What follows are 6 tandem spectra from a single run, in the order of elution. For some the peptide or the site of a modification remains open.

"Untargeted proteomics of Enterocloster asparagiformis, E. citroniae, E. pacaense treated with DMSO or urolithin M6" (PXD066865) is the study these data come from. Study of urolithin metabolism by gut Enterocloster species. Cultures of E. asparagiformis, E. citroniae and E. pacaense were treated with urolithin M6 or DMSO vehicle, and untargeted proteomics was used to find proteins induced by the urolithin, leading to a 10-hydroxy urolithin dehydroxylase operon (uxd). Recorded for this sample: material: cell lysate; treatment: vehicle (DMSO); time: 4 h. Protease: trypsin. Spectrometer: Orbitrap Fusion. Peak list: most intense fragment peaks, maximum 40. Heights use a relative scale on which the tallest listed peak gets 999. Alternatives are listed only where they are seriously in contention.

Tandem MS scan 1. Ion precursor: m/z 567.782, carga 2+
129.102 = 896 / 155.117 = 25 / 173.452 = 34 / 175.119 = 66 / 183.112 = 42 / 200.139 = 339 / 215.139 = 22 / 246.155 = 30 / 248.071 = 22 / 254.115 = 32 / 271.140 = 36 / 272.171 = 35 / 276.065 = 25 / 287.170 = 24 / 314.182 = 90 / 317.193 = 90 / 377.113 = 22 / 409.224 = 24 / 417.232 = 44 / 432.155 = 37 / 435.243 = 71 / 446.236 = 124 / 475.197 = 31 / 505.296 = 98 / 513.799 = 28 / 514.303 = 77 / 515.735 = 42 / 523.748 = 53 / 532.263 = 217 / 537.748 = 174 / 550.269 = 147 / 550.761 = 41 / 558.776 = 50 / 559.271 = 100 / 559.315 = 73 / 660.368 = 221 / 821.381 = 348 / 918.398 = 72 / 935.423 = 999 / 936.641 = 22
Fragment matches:
175.119 y1
183.112 b2-17
200.139 b2
215.139 internal TI
246.155 y2
248.071 internal NC[+58.0055]-28
276.065 internal NC[+58.0055]
314.182 b3
317.193 y3
377.113 internal NC[+58.0055]T
446.236 y4
475.197 b4
523.748 y9-17(2+)
532.263 y9(2+)
558.776 prec-18(2+)
559.271 prec-17(2+)
559.315 y5
660.368 y6
821.381 y7
918.398 y8-17
935.423 y8
Candidate: AKNC[+58.0055]TIEAAR - 0.90

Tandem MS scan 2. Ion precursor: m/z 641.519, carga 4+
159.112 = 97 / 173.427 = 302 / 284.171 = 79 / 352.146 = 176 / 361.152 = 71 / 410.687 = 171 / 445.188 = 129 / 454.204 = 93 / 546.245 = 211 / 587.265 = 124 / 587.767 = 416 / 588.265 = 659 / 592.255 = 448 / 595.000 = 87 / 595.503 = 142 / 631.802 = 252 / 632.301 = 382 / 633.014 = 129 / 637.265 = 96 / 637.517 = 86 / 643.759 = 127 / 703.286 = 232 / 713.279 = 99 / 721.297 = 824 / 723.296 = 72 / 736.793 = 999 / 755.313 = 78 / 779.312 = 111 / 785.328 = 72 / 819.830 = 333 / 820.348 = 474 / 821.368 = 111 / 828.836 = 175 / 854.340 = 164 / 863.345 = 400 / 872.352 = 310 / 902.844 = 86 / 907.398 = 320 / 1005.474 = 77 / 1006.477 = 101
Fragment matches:
284.171 y2
352.146 y5-18(2+)
361.152 y5(2+)
410.687 y6(2+)
445.188 y3
454.204 y7(2+)
546.245 y9(2+)
592.255 y4
595.000 y21(4+)
637.265 prec-17(4+)
637.517 prec-17(4+) iso1
703.286 y5-18
721.297 y5
736.793 b14(2+)
755.313 y20(3+)
819.830 b16-18(2+)
828.836 b16(2+)
863.345 b17-18(2+)
872.352 b17(2+)
902.844 y16(2+)
907.398 y7
Candidate: ADLKC[+58.0055]GIC[+58.0055]GEHGGDPSSVEFC[+58.0055]HK - 0.90

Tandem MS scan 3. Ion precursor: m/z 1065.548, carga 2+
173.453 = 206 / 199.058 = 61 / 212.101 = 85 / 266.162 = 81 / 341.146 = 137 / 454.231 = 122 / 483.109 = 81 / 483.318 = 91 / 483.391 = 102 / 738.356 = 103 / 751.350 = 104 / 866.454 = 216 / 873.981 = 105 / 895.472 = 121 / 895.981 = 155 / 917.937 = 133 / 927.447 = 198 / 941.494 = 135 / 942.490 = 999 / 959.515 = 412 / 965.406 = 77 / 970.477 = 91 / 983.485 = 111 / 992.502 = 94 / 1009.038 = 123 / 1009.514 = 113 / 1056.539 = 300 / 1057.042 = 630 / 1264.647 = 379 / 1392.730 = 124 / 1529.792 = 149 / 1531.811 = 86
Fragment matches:
212.101 b2
266.162 internal HK
341.146 b3
454.231 b4
738.356 b6
866.454 b7
895.472 y15(2+)
895.981 y15(2+) iso1
927.447 b16-17(2+)
983.485 b17-18(2+)
992.502 b17(2+)
1056.539 prec-18(2+)
1057.042 prec-17(2+)
1264.647 y11
1392.730 y12
1529.792 y13
Candidate: NPELFHKGLETIC[+58.0055]QTTIK - 0.90

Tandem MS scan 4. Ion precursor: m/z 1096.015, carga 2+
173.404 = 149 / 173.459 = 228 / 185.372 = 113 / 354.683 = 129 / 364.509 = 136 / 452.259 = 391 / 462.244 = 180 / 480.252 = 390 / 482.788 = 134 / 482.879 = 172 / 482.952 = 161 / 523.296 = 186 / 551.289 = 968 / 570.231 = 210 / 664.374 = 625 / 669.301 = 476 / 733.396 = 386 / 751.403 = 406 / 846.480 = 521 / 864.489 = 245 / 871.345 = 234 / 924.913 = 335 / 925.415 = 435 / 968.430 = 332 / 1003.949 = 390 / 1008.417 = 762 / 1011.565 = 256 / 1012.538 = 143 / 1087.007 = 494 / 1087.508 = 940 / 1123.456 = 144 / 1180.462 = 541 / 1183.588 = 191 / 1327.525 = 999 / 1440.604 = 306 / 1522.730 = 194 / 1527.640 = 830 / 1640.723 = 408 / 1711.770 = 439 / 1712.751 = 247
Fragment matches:
452.259 a5
462.244 b5-18
480.252 b5
523.296 a6
551.289 b6
570.231 y4
664.374 b7
669.301 y5
733.396 b8-18
751.403 b8
846.480 b9-18
864.489 b9
871.345 y7
924.913 y16(2+)
925.415 y16(2+) iso1
968.430 y17(2+)
1003.949 y18(2+)
1008.417 y8
1011.565 b10
1087.007 prec-18(2+)
1087.508 prec-17(2+)
1123.456 y9
1180.462 y10
1183.588 b12
1327.525 y11
1440.604 y12
1522.730 b15
1527.640 y13
1640.723 y14
1711.770 y15
Candidate: AIASHALSIFGDHSDVYAC[+58.0055]R - 0.45; ALASHALSIFGDHSDVYAC[+58.0055]R - 0.45

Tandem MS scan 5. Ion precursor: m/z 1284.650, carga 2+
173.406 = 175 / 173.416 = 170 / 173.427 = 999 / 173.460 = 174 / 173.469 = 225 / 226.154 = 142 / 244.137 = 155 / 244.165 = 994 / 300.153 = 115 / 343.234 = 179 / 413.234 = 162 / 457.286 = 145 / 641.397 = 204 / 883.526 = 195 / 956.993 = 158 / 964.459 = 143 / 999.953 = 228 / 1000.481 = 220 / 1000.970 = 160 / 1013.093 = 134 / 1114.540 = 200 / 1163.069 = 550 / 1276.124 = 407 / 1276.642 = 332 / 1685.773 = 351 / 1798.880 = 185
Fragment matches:
226.154 y2-18
244.165 y2
300.153 b3
343.234 y3
413.234 b4
641.397 y6
883.526 y8
956.993 y17(2+)
964.459 b17(2+)
1163.069 b21(2+)
1276.124 prec-17(2+)
1685.773 b15
1798.880 b16
Candidate: AEVLNEALC[+58.0055]NARVEDIEALNVPK - 0.90

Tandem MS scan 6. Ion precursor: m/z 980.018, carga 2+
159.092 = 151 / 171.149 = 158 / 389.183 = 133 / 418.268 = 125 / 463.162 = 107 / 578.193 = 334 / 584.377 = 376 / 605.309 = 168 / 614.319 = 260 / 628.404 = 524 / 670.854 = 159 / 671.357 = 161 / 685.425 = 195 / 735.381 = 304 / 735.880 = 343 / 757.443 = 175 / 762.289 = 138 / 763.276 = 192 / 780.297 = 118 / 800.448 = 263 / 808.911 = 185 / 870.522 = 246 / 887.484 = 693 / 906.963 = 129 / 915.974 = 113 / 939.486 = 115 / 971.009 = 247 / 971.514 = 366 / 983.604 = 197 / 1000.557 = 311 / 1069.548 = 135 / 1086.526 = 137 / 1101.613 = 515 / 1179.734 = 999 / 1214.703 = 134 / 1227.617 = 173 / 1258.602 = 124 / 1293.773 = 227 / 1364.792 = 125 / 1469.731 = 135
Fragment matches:
418.268 y4
463.162 b4-17
578.193 b5-17
628.404 y6
757.443 y7
762.289 b7-18
763.276 b7-17
780.297 b7
870.522 y8
887.484 y16(2+)
915.974 y17(2+)
971.009 prec-18(2+)
971.514 prec-17(2+)
983.604 y9
1179.734 y11
1293.773 y12
1364.792 y13
Candidate: QGFM(+15.99)DANPVLLEPIASLK - 0.99
Molecular formula: C88H143N21O27S
Theoretical neutral mass: 1958.0183 Da